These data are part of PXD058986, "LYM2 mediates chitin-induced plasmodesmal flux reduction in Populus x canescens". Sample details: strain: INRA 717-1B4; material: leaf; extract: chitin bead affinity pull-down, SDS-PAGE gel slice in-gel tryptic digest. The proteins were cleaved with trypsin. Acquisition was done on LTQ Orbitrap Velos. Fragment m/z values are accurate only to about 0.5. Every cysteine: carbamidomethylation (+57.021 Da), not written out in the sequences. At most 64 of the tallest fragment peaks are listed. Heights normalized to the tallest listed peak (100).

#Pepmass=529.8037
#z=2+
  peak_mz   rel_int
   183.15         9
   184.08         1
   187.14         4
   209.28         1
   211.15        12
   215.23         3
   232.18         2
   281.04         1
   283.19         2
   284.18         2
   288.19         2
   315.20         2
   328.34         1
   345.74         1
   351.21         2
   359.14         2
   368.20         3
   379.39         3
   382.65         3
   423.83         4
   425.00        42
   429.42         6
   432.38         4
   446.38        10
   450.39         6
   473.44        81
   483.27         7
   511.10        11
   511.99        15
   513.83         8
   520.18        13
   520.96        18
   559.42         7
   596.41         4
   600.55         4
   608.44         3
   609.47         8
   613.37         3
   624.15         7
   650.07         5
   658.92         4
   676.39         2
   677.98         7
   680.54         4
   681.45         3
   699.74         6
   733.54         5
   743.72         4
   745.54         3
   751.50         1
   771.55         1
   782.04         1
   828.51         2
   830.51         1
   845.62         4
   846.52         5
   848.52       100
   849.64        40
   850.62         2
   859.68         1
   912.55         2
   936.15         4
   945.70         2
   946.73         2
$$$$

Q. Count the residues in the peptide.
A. Its length is 10 residues.

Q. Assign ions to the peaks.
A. y4 at 446.38, y5 at 609.47, y6 at 680.54, y8 at 848.52, y8(2+) at 425.00, y9 at 945.70, y9(2+) at 473.44, b2 at 211.15, b4 at 379.39, b5 at 450.39, b6 at 613.37, y4-NH3 at 429.42, y7-H2O at 733.54, b5-H2O at 432.38, a2 at 183.15, prec-H2O(2+) at 520.96, y8 M+1 at 849.64

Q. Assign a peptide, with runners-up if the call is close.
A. LPPAAYSALR
Match confidence: 99%